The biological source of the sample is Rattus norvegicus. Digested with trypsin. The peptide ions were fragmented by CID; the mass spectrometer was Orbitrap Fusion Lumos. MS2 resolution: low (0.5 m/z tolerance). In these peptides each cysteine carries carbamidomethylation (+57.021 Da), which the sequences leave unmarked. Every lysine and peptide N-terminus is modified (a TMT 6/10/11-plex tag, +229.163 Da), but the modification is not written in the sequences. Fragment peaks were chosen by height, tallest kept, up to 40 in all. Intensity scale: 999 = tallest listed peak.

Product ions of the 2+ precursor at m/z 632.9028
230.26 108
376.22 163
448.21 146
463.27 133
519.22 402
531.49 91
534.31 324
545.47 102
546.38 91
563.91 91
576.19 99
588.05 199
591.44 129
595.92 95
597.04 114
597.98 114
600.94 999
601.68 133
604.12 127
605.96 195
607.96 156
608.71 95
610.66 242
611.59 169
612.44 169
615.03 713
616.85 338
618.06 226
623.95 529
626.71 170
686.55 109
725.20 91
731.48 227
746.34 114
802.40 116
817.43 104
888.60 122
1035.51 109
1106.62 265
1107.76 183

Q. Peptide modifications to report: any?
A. None.

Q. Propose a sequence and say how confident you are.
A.
1) FAALVASK [firm, 99%]

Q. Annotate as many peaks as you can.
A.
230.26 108 none
376.22 163 y1
448.21 146 b2
463.27 133 y2
519.22 402 b3
531.49 91 none
534.31 324 y3
545.47 102 none
546.38 91 none
563.91 91 none
576.19 99 none
588.05 199 none
591.44 129 none
595.92 95 none
597.04 114 none
597.98 114 none
600.94 999 none
601.68 133 none
604.12 127 none
605.96 195 none
607.96 156 none
608.71 95 none
610.66 242 none
611.59 169 none
612.44 169 none
615.03 713 none
616.85 338 none
618.06 226 none
623.95 529 prec-H2O^2
626.71 170 none
686.55 109 none
725.20 91 none
731.48 227 b5
746.34 114 y5
802.40 116 b6
817.43 104 y6
888.60 122 y7
1035.51 109 none
1106.62 265 none
1107.76 183 none

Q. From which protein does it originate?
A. 26S proteasome non-ATPase regulatory subunit 1 (Psmd1, O88761), residues 59 to 66.

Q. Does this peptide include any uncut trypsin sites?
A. None.

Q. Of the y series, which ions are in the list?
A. y1, y2, y3, y5, y6 and y7.